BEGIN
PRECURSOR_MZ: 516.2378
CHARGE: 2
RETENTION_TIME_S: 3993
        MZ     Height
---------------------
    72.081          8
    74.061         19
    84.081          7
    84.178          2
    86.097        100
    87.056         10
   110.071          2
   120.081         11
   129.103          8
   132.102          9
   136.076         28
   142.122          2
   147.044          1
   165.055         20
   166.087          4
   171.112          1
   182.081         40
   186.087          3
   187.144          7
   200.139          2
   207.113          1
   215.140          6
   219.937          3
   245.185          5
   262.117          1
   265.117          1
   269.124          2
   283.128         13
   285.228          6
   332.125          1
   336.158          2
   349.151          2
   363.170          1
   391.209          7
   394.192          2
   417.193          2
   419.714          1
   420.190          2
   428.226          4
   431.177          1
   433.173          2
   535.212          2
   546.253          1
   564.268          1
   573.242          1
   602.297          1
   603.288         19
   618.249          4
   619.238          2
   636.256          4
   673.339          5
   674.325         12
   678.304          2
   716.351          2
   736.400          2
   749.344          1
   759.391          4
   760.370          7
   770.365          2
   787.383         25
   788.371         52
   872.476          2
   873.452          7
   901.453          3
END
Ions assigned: y1 = 182.08; y2 = 283.13; b2 = 215.14; b4 = 417.19; b5 = 564.27; b6 = 678.30; b7 = 749.34; y2-H2O = 265.12; y3-H2O = 336.16; b5-H2O = 546.25; a2 = 187.14; internal NA = 186.09; internal FN = 262.12; internal SFN = 349.15; internal SFNA = 420.19; imm T = 74.06; imm L/I = 86.10; imm N = 87.06; imm F = 120.08; imm Y = 136.08
Possible identities: {"ITDSFNATY": 0.99}
Modifications: none | Chemical formula: C46H66N10O17 | Share of listed intensity explained: 50% | Bond coverage: 6 of 8 | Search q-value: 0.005 | Protein: Cleavage and polyadenylation specificity factor subunit 2 (CPSF2, Q9P2I0) | Residues: 199-207 | Observed mass: 1030.461 Da

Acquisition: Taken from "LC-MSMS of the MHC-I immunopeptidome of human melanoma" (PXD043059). The specimen is from Homo sapiens. Conditions of this sample: extract: MHC class I immunoprecipitated peptides. The samples were not digested with a protease. Spectra were acquired on orbitrap.